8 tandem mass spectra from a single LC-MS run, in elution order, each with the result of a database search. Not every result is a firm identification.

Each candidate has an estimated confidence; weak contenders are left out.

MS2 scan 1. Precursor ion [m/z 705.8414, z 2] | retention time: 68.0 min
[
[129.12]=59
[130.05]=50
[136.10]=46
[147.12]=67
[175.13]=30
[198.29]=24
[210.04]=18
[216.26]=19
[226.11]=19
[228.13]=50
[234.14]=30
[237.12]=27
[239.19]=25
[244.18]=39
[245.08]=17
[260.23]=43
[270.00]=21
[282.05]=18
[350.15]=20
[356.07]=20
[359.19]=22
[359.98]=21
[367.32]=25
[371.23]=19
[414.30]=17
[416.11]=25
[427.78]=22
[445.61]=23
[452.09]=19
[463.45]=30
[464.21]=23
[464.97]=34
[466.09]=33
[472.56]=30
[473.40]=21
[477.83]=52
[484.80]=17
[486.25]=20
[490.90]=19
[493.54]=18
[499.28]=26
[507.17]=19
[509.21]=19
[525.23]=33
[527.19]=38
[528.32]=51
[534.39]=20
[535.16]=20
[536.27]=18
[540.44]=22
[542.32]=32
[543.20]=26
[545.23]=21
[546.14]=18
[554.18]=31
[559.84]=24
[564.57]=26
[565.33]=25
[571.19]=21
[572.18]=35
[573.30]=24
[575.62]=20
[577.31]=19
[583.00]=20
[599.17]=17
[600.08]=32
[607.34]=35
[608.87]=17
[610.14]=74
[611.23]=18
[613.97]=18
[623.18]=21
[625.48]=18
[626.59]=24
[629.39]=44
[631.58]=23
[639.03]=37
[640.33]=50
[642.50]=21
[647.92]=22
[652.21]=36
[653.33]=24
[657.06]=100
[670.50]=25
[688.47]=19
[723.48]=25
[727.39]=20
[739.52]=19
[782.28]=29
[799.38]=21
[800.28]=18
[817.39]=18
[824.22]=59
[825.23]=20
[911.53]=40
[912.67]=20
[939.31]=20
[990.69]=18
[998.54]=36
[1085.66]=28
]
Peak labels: y1 +K (147.12); y2 +L (260.23); y3 +V (359.19); y6 +INH (723.48); y8 +ST (911.53); y9 +S (998.54); y10 +S (1085.66); y1-H2O (129.12); b3-H3PO4 (228.13); b9-H3PO4 (817.39); b10-H3PO4++ (477.83); b11-H3PO4++ or b10++ (527.19); parent-H3PO4++ (657.06); y8 iso1 (912.67)
Leading candidate: S[Phospho]ASSSSTINHVLK (0.65) / SAS[Phospho]SSSTINHVLK (0.25)
These differ only in where the modification sits.
Protein's organism: Saccharomyces cerevisiae

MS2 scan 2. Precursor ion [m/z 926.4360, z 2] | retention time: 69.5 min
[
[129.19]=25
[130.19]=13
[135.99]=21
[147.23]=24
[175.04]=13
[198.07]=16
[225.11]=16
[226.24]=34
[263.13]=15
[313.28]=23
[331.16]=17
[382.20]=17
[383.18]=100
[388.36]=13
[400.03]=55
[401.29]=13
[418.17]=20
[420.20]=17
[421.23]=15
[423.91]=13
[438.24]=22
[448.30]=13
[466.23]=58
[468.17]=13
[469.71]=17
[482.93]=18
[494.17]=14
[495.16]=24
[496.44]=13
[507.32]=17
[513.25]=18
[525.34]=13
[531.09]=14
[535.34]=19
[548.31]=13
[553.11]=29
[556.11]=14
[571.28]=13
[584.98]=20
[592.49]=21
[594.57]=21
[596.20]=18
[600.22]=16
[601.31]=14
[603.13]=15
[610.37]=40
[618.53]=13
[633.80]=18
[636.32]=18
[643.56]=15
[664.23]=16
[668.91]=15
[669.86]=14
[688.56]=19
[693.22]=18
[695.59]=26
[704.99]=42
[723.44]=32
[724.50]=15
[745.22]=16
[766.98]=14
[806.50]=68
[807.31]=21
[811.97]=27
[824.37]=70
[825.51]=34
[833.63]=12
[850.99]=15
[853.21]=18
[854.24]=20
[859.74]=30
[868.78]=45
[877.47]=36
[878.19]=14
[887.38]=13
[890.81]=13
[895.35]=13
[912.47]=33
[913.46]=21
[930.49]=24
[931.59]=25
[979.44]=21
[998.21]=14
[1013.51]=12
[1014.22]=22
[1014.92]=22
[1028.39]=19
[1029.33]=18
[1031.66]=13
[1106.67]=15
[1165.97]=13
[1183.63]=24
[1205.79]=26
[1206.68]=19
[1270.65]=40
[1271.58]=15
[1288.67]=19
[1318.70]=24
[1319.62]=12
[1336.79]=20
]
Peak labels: y1 +K (147.23); y8 (931.59); y9 +P (1028.39); b5 (466.23); b7 +SG (610.37); b8 +L (723.44); b9 +T (824.37); b14 (1336.79); y1-H2O (129.19); y3-H3PO4 (331.16); y4-H3PO4 (418.17); y9-H3PO4 (930.49); y13-H3PO4 (1288.67); b5-H2O (448.30); b6-H2O (535.34); b7-H2O (592.49); b9-H2O (806.50); b14-H2O (1318.70); a5 (438.24); a6 or b11++ (525.34); y10-H3PO4 or b11-H2O (1031.66); parent-H3PO4++ (877.47); b8 iso1 (724.50); b9-H2O iso1 (807.31); b9 iso1 (825.51); b14-H2O iso1 (1319.62)
Leading candidate: IGGTHSGLTPQSSISS[Phospho]DK (0.55) / IGGTHSGLTPQSSIS[Phospho]SDK (0.35) / IGGTHSGLTPQS[Phospho]SISSDK (0.10)
These differ only in where the modification sits.
Protein's organism: Saccharomyces cerevisiae

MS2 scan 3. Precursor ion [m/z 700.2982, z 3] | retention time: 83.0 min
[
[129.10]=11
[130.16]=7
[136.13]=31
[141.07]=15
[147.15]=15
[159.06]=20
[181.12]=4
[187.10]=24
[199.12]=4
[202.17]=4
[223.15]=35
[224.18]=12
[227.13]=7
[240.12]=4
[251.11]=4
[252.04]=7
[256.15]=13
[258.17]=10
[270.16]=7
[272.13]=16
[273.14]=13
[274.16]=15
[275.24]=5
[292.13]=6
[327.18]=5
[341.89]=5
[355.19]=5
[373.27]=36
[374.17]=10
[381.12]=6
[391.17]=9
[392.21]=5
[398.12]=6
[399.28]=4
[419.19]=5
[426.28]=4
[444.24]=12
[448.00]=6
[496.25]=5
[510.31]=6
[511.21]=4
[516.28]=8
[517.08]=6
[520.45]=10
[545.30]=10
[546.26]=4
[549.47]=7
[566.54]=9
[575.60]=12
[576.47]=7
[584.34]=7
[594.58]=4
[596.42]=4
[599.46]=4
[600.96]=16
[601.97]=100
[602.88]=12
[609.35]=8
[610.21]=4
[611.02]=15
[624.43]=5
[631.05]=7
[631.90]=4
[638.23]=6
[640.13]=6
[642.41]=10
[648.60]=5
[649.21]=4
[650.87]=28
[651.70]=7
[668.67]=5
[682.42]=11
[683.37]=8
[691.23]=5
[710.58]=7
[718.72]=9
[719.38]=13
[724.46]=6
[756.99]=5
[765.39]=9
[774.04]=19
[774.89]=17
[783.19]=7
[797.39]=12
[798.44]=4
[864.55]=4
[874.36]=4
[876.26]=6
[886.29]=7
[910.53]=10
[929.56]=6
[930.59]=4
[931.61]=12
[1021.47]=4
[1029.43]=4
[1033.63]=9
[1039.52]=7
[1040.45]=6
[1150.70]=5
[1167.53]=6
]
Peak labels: y1 +K (147.15); y3 +PE (373.27); y4 +A (444.24); y5 +T (545.30); y6 +H (682.42); y7 +D (797.39); y8 +I (910.53); y9 +E (1039.52); y9++ (520.45); y10 +Q (1167.53); y10++ (584.34); b2 +GE (187.10); b3 +S (274.16); y1-H2O (129.10); y2-H2O (258.17); y3-H2O (355.19); y4-H2O (426.28); b3-H2O (256.15); b4-H2O (419.19); a2 (159.06); Y immonium (136.13); y3 iso1 (374.17); y7 iso1 (798.44)
Leading candidate: GESYQS[Phospho]AEQEIDHTAPEK (0.85) / GES[Phospho]YQSAEQEIDHTAPEK (0.10) / GESY[Phospho]QSAEQEIDHTAPEK (0.05)
These differ only in where the modification sits.
Elemental formula: C84H128N23O38P; Monoisotopic mass: 2097.8528 Da; Mass error: +9.5 ppm; Protein's organism: Saccharomyces cerevisiae

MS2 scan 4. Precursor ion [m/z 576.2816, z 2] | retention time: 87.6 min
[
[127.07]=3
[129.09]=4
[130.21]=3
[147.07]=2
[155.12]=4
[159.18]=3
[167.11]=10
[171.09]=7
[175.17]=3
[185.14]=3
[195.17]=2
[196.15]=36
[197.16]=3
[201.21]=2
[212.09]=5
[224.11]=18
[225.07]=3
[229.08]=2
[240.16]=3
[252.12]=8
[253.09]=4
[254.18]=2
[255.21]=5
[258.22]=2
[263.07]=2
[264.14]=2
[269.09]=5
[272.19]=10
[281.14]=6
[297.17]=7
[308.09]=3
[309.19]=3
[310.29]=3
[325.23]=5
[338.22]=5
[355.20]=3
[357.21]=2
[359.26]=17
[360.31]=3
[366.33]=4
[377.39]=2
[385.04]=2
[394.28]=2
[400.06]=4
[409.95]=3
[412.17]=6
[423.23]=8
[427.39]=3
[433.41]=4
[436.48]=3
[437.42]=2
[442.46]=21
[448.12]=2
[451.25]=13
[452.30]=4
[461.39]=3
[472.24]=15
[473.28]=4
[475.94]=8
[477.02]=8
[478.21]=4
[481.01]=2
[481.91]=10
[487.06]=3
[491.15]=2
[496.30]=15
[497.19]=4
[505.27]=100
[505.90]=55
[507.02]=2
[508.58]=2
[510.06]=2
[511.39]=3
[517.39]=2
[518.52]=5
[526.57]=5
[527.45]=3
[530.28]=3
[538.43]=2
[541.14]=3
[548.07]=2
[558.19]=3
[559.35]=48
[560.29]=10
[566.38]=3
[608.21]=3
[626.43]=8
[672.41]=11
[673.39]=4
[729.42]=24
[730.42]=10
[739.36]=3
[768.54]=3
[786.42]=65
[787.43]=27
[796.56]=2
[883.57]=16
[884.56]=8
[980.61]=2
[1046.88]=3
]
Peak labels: y1 +R (175.17); y2 +P (272.19); y3 +S (359.26); y4 +I (472.24); y5 +S (559.35); y6 +L (672.41); y7 +G (729.42); y8 +G (786.42); y9 +P (883.57); y9++ (442.46); b2 +TS[Phospho] (269.09); b4 +PG (423.23); y8-H2O (768.54); y10-H3PO4++ (477.02); b2-H3PO4 (171.09); b4-H3PO4 (325.23); a3 (338.22); y3 iso1 (360.31); y4 iso1 (473.28); y5 iso1 (560.29); y6 iso1 (673.39); y7 iso1 (730.42); y8 iso1 (787.43); y9 iso1 (884.56)
Leading candidate: TS[Phospho]PGGLSISPR (0.90) / T[Phospho]SPGGLSISPR (0.10)
These differ only in where the modification sits.
Elemental formula: C45H79N14O19P; Monoisotopic mass: 1150.5384 Da; Mass error: +8.9 ppm; Protein's organism: Saccharomyces cerevisiae

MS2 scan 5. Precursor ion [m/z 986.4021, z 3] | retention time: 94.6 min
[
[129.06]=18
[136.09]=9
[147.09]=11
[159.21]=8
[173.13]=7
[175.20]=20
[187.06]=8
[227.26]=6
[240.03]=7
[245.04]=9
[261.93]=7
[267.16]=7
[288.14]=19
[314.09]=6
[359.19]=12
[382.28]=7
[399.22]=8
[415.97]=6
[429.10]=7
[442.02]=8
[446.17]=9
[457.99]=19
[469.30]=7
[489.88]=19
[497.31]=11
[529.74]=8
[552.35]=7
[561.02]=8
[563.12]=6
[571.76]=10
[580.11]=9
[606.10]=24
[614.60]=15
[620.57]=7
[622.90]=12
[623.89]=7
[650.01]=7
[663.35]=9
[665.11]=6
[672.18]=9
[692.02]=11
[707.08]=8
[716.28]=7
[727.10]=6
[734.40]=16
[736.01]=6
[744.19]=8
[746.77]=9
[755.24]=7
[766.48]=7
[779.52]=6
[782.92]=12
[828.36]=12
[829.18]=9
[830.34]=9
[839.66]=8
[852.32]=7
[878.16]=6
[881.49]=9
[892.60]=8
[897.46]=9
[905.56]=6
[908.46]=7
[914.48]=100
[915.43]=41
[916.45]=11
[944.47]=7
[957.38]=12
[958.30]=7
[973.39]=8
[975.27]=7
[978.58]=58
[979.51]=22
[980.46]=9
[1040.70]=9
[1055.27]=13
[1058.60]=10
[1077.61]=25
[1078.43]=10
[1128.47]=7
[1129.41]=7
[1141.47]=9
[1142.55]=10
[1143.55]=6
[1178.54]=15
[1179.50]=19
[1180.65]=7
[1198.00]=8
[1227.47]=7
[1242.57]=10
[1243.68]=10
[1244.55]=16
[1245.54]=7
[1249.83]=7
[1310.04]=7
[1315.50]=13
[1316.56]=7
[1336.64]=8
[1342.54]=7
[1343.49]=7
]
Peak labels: y1 +R (175.20); y2 +L (288.14); y3 +A (359.19); y4 +S (446.17); y5 +C[Carbamidomethyl] (606.10); y6 +Q (734.40); y7 +M[Oxidation] (881.49); y8 +P (978.58); y8++ (489.88); y9 +Y (1141.47); y10 +T (1242.57); y13++ +SSA (744.19); b8 (1055.27); b10 +TA (1227.47); b11 +D (1342.54); y6-H2O (716.28); b3-H3PO4 (314.09); b5-H3PO4 (580.11); b7-H3PO4 (828.36); b8-H3PO4 (957.38); b9-H3PO4++ (529.74); b11-H3PO4 (1244.55); b11-H3PO4++ (622.90); b12-H3PO4 (1315.50); y24+++ or y17-H2O++ (892.60); Y immonium (136.09); b8-H3PO4 iso1 (958.30); y8 iso1 (979.51); y10 iso1 (1243.68); b11-H3PO4 iso1 (1245.54); b12-H3PO4 iso1 (1316.56); b11 iso1 (1343.49)
Leading candidate: S[Phospho]DEEHTFETADAGSSATYPM[Oxidation]QC[Carbamidomethyl]SALR (0.60) / SDEEHT[Phospho]FETADAGSSATYPM[Oxidation]QC[Carbamidomethyl]SALR (0.30) / SDEEHTFET[Phospho]ADAGSSATYPM[Oxidation]QC[Carbamidomethyl]SALR (0.05)
These differ only in where the modification sits.
Protein's organism: Saccharomyces cerevisiae

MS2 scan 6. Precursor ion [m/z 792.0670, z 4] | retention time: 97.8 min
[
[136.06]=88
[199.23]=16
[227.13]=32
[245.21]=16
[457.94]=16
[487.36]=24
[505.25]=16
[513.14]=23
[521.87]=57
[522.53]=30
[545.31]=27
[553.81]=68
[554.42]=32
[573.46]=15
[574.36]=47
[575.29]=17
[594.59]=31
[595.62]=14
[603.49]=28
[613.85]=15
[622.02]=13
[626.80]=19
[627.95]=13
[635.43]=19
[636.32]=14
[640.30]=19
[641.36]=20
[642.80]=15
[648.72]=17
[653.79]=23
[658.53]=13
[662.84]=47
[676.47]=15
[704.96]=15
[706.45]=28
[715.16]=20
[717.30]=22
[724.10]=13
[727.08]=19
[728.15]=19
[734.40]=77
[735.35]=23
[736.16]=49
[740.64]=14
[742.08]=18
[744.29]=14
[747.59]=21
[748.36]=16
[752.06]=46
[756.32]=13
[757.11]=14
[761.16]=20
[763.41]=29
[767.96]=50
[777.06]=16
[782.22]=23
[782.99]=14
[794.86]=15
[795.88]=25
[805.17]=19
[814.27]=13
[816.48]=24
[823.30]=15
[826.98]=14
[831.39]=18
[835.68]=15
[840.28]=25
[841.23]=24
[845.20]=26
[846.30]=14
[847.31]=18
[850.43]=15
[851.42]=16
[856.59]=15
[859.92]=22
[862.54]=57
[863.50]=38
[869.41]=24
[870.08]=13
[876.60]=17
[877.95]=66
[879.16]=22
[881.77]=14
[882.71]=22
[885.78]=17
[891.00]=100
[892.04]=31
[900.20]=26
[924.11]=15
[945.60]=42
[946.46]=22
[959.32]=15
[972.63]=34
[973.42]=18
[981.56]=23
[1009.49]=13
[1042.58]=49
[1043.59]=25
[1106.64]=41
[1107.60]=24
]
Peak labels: y4 (487.36); y5 +S (574.36); y6 +C[Carbamidomethyl] (734.40); y7 +Q (862.54); y8 +M[Oxidation] (1009.49); y9 +P (1106.64); y9++ (553.81); y13++ (805.17); b13++ (736.16); b12-H3PO4++ (658.53); b18-H3PO4++ (981.56); parent-H3PO4++++ (767.96); Y immonium (136.06); y5 iso1 (575.29); y6 iso1 (735.35); y7 iso1 (863.50); y9 iso1 (1107.60)
Leading candidate: S[Phospho]DEEHTFETADAGSS[Phospho]ATYPM[Oxidation]QC[Carbamidomethyl]SALRK (0.20) / S[Phospho]DEEHTFETADAGSSAT[Phospho]YPM[Oxidation]QC[Carbamidomethyl]SALRK (0.15) / SDEEHTFET[Phospho]ADAGSSAT[Phospho]YPM[Oxidation]QC[Carbamidomethyl]SALRK (0.15) / SDEEHT[Phospho]FETADAGSSAT[Phospho]YPM[Oxidation]QC[Carbamidomethyl]SALRK (0.10)
These differ only in where the modification sits.

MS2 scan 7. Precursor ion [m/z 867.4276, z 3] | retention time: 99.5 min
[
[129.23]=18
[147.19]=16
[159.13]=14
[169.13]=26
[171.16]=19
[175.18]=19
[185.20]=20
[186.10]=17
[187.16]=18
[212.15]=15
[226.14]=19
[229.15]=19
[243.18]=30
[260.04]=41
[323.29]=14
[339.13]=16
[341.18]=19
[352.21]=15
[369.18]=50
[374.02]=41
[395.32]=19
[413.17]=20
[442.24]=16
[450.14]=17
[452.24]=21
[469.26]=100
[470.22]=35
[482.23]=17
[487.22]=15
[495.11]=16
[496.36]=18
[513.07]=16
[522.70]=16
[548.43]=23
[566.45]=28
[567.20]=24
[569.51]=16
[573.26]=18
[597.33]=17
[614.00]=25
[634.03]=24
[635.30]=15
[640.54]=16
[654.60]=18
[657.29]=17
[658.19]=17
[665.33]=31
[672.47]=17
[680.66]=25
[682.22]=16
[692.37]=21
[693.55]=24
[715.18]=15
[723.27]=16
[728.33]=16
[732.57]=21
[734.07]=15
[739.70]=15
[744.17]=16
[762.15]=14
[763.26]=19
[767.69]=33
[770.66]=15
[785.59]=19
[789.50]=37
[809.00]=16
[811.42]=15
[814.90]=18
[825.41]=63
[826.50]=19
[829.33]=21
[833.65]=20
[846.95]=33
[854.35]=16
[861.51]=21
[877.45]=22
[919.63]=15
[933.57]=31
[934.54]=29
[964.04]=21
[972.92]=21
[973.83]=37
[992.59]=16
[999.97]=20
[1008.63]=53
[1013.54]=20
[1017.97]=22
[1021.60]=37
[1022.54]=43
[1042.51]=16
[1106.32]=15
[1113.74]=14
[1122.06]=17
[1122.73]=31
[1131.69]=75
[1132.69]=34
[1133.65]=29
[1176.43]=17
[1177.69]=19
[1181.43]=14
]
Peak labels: y1 +R (175.18); y3 +PP (369.18); y4 +L (482.23); y6 +PL (692.37); y7 +P (789.50); y9 +SG (933.57); y11 +PT (1131.69); y11++ (566.45); y12++ +T[Phospho] (657.29); y18++ (973.83); b2 +MQ (260.04); b3 +N (374.02); b4 +I (487.22); y3-NH3 (352.21); y20-H3PO4++ (1008.63); b4-H2O (469.26); b15-H3PO4++ (785.59); b15-H2O++ (825.41); b4-H2O iso1 (470.22); y11 iso1 (1132.69)
Leading candidate: MQNIAPSRSSEST[Phospho]PTSGPPLLPPR (0.30) / MQNIAPSRSS[Phospho]ESTPTSGPPLLPPR (0.20) / MQNIAPSRS[Phospho]SESTPTSGPPLLPPR (0.20) / MQNIAPSRSSES[Phospho]TPTSGPPLLPPR (0.15)
These differ only in where the modification sits.
Protein's organism: Saccharomyces cerevisiae

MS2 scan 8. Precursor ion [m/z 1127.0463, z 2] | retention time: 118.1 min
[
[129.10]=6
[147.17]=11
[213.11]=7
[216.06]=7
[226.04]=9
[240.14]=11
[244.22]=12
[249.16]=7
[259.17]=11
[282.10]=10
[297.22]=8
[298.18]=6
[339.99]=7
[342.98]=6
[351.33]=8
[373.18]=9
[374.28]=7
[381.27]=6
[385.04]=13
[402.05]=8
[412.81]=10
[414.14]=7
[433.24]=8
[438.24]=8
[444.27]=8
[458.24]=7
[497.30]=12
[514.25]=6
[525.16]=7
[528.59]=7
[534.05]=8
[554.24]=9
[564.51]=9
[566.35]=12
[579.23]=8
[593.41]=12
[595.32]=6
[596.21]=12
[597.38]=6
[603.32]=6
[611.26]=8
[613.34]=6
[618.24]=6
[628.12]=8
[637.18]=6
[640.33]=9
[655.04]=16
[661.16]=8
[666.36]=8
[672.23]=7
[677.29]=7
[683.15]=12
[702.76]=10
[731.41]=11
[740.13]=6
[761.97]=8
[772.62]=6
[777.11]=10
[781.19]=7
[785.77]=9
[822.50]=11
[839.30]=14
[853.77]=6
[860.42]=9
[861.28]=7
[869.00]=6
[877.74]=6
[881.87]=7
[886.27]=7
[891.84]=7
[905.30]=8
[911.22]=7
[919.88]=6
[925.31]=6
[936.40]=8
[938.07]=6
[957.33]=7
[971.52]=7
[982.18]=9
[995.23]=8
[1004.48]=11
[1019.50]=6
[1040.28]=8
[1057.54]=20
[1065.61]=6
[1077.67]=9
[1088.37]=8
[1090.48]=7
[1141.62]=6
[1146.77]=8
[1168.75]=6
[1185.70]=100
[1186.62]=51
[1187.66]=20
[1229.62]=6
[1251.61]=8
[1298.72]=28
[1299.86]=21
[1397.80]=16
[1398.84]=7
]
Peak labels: y5 (618.24); y6 +L (731.41); y7 +E (860.42); y10 +PVE (1185.70); y10++ (593.41); y11 +I (1298.72); y12 +V (1397.80); y18++ (1040.28); b5 (554.24); y1-H2O (129.10); y2-H2O (216.06); y4-H2O (444.27); y8-H2O (971.52); b3-H3PO4 (244.22); b8-NH3 (839.30); y1 or a2 (147.17); y7 iso1 (861.28); y10 iso1 (1186.62); y11 iso1 (1299.86); y12 iso1 (1398.84)
Leading candidate: SSS[Phospho]PDSNTVIPVEELRDISK (0.55) / S[Phospho]SSPDSNTVIPVEELRDISK (0.20) / SS[Phospho]SPDSNTVIPVEELRDISK (0.15)
These differ only in where the modification sits.
Protein's organism: Saccharomyces cerevisiae

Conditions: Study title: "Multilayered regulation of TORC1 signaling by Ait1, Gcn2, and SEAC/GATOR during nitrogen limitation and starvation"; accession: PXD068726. The sample analysed here came from Saccharomyces cerevisiae. Digestion was done with trypsin. Tandem mass spectra were obtained on Orbitrap Fusion Lumos. MS2 resolution: low (0.5 m/z tolerance).